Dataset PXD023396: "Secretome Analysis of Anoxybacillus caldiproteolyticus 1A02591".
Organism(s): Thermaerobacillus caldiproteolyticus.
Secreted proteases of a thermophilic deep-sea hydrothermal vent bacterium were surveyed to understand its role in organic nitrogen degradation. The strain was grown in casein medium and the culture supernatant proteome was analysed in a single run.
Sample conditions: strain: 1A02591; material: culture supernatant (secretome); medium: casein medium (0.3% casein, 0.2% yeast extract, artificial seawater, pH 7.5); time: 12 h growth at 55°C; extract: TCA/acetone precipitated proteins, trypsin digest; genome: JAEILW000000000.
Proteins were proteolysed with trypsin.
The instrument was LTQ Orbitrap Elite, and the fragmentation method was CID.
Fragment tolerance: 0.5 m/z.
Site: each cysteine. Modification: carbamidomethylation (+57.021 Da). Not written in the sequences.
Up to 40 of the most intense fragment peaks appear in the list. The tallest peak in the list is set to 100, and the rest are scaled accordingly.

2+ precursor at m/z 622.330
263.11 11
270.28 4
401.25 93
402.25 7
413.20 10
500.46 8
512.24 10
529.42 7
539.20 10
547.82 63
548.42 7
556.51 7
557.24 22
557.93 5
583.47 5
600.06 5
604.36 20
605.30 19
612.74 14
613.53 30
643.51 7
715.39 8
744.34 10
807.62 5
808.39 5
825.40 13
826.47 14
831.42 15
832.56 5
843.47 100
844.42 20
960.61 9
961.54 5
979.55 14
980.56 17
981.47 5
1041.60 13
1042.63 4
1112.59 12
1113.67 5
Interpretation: LAVESTNQPTAL - 99%
Matched intensity: 62% | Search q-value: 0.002 | Source protein: Transketolase (HNR31_003258, A0A7V9Z9A5) | Termini: one end was not made by the enzyme | Residues the ladder does not order: L1-V3, P9-T10
Annotated peaks:
mz,ion
401.25,y4
402.25,y4 iso1
413.20,b4
500.46,b5
512.24,y5-NH3
529.42,y5
583.47,b6-H2O
613.53,p-H2O++
643.51,y6
715.39,b7
744.34,y7
825.40,b8-H2O
826.47,b8-NH3
831.42,y8
832.56,y8 iso1
843.47,b8
844.42,b8 iso1
960.61,y9
961.54,y9 iso1
1041.60,b10
1112.59,b11